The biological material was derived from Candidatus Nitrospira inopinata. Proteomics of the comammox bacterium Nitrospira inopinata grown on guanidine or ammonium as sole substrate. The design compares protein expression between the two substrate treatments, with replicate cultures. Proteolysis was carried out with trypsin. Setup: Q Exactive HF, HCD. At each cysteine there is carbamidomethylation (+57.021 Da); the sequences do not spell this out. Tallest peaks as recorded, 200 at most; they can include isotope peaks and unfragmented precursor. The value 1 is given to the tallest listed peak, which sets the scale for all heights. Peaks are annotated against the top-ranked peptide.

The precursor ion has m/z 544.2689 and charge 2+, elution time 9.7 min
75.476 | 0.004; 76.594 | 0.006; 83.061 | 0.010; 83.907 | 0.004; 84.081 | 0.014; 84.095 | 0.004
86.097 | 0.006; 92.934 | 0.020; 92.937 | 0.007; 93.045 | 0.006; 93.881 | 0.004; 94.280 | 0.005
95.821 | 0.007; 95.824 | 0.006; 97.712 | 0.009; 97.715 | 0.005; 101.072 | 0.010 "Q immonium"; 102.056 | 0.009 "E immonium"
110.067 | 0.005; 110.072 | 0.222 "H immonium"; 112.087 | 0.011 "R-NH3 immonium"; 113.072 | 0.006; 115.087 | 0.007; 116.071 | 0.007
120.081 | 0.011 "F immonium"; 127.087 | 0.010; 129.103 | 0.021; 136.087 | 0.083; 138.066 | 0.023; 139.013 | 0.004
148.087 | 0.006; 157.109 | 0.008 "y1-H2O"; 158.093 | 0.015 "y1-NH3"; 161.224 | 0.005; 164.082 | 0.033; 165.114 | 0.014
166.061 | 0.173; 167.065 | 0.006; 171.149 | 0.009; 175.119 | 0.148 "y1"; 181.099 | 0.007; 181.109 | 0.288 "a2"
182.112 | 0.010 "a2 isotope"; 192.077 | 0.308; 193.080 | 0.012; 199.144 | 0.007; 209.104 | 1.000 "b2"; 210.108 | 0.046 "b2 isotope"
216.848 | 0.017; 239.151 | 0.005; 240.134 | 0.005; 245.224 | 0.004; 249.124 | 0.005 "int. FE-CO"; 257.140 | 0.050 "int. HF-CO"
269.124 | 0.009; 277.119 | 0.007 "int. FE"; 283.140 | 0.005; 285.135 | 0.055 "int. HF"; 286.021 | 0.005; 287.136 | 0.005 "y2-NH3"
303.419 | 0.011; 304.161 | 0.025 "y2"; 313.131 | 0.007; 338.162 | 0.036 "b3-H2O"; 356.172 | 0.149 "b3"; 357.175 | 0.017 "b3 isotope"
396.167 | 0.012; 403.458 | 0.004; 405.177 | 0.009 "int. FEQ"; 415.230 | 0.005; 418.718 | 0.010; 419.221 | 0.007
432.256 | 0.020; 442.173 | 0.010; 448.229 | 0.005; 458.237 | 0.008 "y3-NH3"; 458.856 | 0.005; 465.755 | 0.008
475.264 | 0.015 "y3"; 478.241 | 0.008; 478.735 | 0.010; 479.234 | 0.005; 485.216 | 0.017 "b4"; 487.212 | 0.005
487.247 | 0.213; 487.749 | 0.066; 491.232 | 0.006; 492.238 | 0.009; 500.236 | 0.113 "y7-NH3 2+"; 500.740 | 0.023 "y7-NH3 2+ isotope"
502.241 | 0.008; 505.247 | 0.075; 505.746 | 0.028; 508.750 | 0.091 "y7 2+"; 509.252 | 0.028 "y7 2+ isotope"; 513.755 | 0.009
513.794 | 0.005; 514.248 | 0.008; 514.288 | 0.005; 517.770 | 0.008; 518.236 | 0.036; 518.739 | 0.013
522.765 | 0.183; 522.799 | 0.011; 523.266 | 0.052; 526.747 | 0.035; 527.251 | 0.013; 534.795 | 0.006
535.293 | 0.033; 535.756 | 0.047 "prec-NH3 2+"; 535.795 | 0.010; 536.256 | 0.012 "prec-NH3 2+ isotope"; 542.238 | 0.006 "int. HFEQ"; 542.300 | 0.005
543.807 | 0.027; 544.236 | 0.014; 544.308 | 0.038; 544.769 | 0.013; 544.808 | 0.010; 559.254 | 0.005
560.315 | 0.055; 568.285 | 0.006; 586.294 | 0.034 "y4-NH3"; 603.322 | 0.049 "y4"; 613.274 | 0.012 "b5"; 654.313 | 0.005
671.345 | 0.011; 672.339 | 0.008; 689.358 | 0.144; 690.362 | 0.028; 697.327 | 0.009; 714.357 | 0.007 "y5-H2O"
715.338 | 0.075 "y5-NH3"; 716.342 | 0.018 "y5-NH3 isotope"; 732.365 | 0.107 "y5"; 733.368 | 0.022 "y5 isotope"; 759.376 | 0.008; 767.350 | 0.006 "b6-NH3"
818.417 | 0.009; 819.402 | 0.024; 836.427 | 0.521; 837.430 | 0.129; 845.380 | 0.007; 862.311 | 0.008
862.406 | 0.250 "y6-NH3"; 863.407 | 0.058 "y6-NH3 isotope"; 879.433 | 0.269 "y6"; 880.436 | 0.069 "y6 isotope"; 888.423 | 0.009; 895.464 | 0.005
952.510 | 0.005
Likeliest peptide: AHFEQK[Carbamyl]ER
Estimated confidence: strong, 90%
Alternative assignments: -
Intensity explained: 54%
Cleavages seen: 7 of 7
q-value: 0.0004
Taxon: Candidatus Nitrospira